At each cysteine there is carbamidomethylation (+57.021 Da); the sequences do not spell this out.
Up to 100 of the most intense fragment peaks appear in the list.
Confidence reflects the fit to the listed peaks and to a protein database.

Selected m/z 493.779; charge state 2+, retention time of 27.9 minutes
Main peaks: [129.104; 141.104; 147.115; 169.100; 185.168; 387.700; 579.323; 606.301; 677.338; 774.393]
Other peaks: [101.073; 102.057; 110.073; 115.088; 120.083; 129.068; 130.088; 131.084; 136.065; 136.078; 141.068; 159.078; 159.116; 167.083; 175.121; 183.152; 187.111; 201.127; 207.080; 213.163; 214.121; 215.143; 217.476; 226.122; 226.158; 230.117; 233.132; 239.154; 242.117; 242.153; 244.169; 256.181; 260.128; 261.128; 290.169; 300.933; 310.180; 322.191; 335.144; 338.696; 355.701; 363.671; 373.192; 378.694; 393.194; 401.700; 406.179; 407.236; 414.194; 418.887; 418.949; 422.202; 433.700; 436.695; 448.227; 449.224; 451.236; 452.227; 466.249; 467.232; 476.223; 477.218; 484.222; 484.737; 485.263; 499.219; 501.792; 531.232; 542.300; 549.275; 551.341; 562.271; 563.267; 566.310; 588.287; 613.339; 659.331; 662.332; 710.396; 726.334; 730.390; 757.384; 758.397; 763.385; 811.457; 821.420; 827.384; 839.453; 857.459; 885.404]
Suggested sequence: LVPAGTGM(ox)PK
Reliability: firm
Close rivals: -
Mods: oxidation on M8
Elemental formula: C43H75N11O13S
Calculated monoisotopic mass: 985.5267 Da
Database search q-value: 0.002
Protein: DNA-directed RNA polymerase subunit beta' (rpoC, A0A1D2KGW4)
Taxon: Brochothrix thermosphacta
Order not shown by the fragments: L1-V2, G7-M8
Matched peaks: 147.115 y1, 244.169 y2, 448.227 y4, 549.275 y5, 606.301 y6, 677.338 y7, 774.393 y8, 387.700 y8(2+), 213.163 b2, 129.104 y1-18, 130.088 y1-17, 226.158 y2-18, 542.300 y6-64, 588.287 y6-18, 613.339 y7-64, 659.331 y7-18, 710.396 y8-64, 355.701 y8-64(2+), 378.694 y8-18(2+), 185.168 a2, 485.263 p-17(2+), 101.073 int(AG-28), 129.068 int(AG), 131.084 int(GT-28), 141.068 int(GT-18), 141.104 int(PA-28), 159.078 int(GT), 169.100 int(PA), 226.122 int(PAG), 230.117 int(AGT), 531.232 int(PAGTGM(ox))

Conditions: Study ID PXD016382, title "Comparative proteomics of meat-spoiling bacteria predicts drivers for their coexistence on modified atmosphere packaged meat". Recorded for this sample: material: bacterial cells; medium: meat simulation medium; time: exponential growth phase. Protease for the digest: trypsin. Spectra were recorded on Q Exactive HF-X using HCD fragmentation.